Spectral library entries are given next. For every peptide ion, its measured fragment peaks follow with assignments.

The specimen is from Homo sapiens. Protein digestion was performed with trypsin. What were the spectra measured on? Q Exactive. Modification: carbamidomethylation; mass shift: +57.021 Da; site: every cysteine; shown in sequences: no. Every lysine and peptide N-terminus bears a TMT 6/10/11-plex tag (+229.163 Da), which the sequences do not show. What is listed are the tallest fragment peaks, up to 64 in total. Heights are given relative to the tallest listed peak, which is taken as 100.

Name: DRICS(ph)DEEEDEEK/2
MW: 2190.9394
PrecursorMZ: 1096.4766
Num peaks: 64
110.071 4
115.086 4
158.092 4
167.081 4
175.119 15
175.156 7
176.159 11
188.159 16
229.166 4
230.170 100 cleaved tag
248.180 6
256.149 4
272.171 5
273.212 4
313.244 3
331.217 4
345.196 10 b1
359.212 5
362.223 4
375.273 3
376.275 39 y1
456.276 3
459.275 19
475.345 4
484.271 9 b2-NH3
487.308 5 y2-H2O
501.297 16 b2
505.317 15 y2
554.350 4
569.361 5
586.386 5 a3
589.387 5
597.355 5 b3-NH3
616.350 9 y3-H2O
634.360 30 y3
642.355 3
683.403 5
749.387 8 y4
785.511 9
843.436 8 b5-H3PO4
861.442 3
867.450 10
941.433 5
958.459 22 b6-H3PO4
976.467 10
989.460 4 y6-H2O
1001.982 13
1007.472 5 y6
1038.978 6
1047.488 22 precursor-H3PO4++
1052.588 6
1056.490 10
1070.602 6
1088.613 5
1118.504 7 y7-H2O
1136.512 11 y7
1216.519 4
1251.542 5 y8
1369.607 6
1389.589 5
1460.615 9 b10-H3PO4
1478.626 6
1736.704 4
1936.833 8
Estimated confidence: near certain, 99%

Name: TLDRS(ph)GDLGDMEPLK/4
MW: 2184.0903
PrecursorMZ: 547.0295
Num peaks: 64
120.080 17
173.149 7
175.156 4
183.149 16 internal PL-CO
186.153 4
198.076 4
201.123 4
211.143 3 internal PL
230.170 33 cleaved tag
248.180 6
285.170 3
286.139 3 internal GDL
293.709 18 y3++
303.222 3 a1
331.217 6 b1
331.252 3
358.218 6 b4++
359.248 3 y1-NH3
375.272 4
376.275 100 y1
386.260 3
392.728 6 b5-H3PO4++
403.297 5
421.239 2 b6-H3PO4++
429.753 4
438.758 3
441.717 4 b5++
442.760 3
444.301 4 b2
451.765 4
461.327 3
469.748 3
470.241 6
478.752 23 b7-H3PO4++
487.757 15
489.359 67 y2
518.736 4 b7-H2O++
527.741 24 b7++
559.328 16 b3
563.805 6 b9-H3PO4++
572.319 3
572.813 4
581.324 3
585.327 5
586.411 57 y3
594.332 4
604.385 10
612.313 6
612.793 4 b9++
621.318 51 b10-H3PO4++
630.323 34
661.301 6 b10-H2O++
670.306 30 b10++
672.840 3
683.312 4
686.840 3 b11-H3PO4++
697.444 4 y4-H2O
737.361 3
751.357 3 b12-H3PO4++
939.473 6
957.481 3
1086.513 3
1087.509 6
1105.524 3
Estimated confidence: near certain, 99%

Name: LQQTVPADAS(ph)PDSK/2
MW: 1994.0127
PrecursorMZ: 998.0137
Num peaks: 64
110.071 3
155.126 4
156.122 2
169.097 4 internal PA
173.149 8
175.156 4
186.153 10
188.159 5
229.167 4
230.170 100 cleaved tag
240.098 2
248.180 4
284.124 5 internal PAD
313.244 4
315.259 14 a1
343.254 26 b1
360.280 2
376.275 25 y1
443.318 5 a2
445.296 3 y2-H2O
463.307 49 y2
471.312 28 b2
475.344 4
488.340 5
521.270 3
562.375 3
571.375 10 a3
599.371 31 b3
636.263 4
649.407 3
656.387 11
672.423 14 a4
675.386 29 y4
682.408 12 b4-H2O
699.430 3
700.418 53 b4
727.467 2
736.441 2
744.410 5 y5-H3PO4
753.481 3
755.462 3
771.491 15 a5
781.474 9 b5-H2O
797.434 3
799.486 26 b5
815.444 22 y6-H3PO4
823.474 5
833.457 4
842.937 3
882.973 3
899.488 4
930.472 4 y7-H3PO4
944.447 2
949.024 11 precursor-H3PO4++
958.032 3
1001.509 5 y8-H3PO4
1006.535 3
1014.511 9
1080.553 5
1082.602 8 b8
1098.561 33 y9-H3PO4
1116.568 7
1129.535 4
1197.628 2 y10-H3PO4
Estimated confidence: near certain, 99%